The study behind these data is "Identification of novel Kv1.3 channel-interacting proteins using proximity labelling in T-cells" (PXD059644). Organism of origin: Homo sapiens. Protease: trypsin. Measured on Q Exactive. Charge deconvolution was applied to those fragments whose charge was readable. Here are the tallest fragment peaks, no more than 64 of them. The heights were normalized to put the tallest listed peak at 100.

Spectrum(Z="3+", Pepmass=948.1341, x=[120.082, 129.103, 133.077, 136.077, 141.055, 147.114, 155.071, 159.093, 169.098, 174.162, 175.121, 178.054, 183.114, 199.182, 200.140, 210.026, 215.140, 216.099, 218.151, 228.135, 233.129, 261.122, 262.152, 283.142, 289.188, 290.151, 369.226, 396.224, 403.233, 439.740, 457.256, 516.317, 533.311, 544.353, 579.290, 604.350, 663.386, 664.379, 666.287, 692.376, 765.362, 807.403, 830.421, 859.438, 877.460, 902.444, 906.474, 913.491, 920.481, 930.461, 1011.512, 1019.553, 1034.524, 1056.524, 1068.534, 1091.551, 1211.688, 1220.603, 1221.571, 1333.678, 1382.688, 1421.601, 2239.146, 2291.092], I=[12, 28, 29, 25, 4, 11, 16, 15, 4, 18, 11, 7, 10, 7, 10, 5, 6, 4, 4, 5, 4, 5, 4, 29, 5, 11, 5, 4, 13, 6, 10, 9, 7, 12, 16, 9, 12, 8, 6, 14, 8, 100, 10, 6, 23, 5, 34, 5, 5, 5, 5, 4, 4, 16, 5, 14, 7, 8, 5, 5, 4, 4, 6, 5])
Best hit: (+57.02)-RTTYLVLDEADRMLDM(+15.99)GFEPQIR
Certainty: 20%
Lower-ranked matches: (+57.02)-RTTYLVLDEADRM(+15.99)LDMGFEPQIR, 15%
Fragment annotation, taking the likeliest candidate: F immonium (120.082), Y immonium (136.077), y1 (175.121), b4^2 (290.151), b6^2 (396.224), b4 (579.290), a5 (664.379), b5 (692.376), b14-NH3^2 (859.438), b8 (1019.553), y10 (1221.571)